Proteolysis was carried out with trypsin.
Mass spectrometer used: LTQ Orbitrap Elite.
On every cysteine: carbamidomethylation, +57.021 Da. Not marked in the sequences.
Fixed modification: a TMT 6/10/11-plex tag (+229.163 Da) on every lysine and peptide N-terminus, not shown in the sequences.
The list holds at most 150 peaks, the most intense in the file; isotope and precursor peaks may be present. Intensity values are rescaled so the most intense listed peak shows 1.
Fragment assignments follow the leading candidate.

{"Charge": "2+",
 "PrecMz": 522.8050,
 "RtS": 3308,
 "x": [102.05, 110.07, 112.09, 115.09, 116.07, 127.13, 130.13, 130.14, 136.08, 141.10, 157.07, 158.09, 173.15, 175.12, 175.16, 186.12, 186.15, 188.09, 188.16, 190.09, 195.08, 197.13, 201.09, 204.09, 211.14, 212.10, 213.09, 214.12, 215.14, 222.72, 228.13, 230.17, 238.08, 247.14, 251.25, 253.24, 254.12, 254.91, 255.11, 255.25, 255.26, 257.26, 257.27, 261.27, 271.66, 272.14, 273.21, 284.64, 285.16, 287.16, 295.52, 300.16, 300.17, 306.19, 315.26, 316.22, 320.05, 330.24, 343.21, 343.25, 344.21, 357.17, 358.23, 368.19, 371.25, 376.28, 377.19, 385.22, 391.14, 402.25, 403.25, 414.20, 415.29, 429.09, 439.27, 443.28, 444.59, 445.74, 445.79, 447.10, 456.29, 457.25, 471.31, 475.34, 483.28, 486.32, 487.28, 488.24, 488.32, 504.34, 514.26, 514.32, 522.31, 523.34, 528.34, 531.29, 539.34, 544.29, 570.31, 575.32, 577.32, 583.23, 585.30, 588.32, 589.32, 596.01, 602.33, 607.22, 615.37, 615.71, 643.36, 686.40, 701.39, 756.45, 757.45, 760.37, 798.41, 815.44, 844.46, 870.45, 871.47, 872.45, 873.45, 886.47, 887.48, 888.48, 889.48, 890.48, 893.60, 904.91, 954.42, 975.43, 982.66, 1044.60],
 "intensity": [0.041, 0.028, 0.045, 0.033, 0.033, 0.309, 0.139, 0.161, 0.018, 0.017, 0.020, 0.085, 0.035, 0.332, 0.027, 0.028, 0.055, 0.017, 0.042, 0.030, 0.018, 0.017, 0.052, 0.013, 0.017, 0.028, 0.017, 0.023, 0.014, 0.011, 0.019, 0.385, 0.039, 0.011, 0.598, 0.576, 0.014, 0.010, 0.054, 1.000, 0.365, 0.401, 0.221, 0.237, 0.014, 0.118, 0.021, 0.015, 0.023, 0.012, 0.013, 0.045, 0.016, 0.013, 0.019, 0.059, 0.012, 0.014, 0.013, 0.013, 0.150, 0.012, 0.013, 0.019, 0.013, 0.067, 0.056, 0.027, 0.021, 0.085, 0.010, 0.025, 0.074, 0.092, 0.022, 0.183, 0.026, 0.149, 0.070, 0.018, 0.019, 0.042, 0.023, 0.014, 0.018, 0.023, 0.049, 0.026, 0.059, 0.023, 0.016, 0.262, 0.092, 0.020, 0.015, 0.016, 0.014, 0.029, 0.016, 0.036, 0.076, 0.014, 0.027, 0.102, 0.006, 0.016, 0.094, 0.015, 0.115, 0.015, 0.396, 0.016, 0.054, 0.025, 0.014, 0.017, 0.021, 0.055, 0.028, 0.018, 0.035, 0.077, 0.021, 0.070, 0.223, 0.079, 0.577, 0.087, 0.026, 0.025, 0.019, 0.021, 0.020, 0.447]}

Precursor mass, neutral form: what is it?
(m/z − 1.00728) × 2 = 1043.595 Da.

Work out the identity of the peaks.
[(175.12, "y1 +R"), (402.25, "y3 +IN"), (531.29, "y4 +E"), (602.33, "y5 +A"), (701.39, "y6 +V"), (344.21, "b1 +N"), (443.28, "b2 +V"), (514.32, "b3 +A"), (643.36, "b4 +E"), (756.45, "b5 +I"), (158.09, "y1-NH3"), (272.14, "y2-NH3"), (385.22, "y3-NH3"), (514.26, "y4-NH3"), (585.30, "y5-NH3"), (316.22, "a1"), (415.29, "a2"), (486.32, "a3"), (615.37, "a4"), (1044.60, "p"), (300.16, "VAE internal"), (102.05, "imm(E)"), (112.09, "imm(R-NH3)"), (230.17, "tag ion"), (127.13, "reporter"), (130.13, "reporter"), (130.14, "reporter"), (403.25, "y3 13C"), (757.45, "b5 13C")]

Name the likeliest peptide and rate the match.
  NVAEINR: 99%

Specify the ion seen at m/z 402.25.
The peak at m/z 402.25 belongs to y3, i.e. the last 3 residues (INR), charge 1+.

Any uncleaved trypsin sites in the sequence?
Zero missed sites.